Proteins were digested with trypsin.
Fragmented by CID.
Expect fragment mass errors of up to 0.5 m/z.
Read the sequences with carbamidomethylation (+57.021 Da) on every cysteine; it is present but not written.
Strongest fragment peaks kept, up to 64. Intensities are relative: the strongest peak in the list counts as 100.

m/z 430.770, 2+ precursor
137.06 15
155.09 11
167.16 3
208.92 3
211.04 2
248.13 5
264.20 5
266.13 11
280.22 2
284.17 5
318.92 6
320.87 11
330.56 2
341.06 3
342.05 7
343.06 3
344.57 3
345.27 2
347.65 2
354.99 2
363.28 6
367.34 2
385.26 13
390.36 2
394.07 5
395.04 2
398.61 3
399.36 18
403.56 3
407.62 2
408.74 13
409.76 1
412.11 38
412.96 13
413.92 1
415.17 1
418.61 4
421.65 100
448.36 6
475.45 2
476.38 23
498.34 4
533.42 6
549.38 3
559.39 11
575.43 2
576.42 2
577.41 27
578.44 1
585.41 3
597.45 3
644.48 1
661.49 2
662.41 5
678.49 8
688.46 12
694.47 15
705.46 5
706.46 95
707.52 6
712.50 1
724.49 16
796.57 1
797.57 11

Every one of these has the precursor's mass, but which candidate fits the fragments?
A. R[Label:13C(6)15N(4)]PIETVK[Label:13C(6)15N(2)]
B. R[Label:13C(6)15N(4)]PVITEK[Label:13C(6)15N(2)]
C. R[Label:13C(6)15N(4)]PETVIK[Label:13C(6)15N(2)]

B = R[Label:13C(6)15N(4)]PVITEK[Label:13C(6)15N(2)]. In terms of matched b and y ions, the counts are 7 for A, 12 for B and 8 for C.

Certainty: near certain, 99%
Peak annotations: 137.06 = y1-H2O, 155.09 = y1, 264.20 = b2, 266.13 = y2-H2O, 284.17 = y2, 345.27 = b3-H2O, 363.28 = b3, 385.26 = y3, 421.65 = parent-H2O 2+, 448.36 = a4, 476.38 = b4, 498.34 = y4, 549.38 = a5, 559.39 = b5-H2O, 577.41 = b5, 578.44 = b5 isotope, 597.45 = y5, 678.49 = a6, 688.46 = b6-H2O, 694.47 = y6, 706.46 = b6, 707.52 = b6 isotope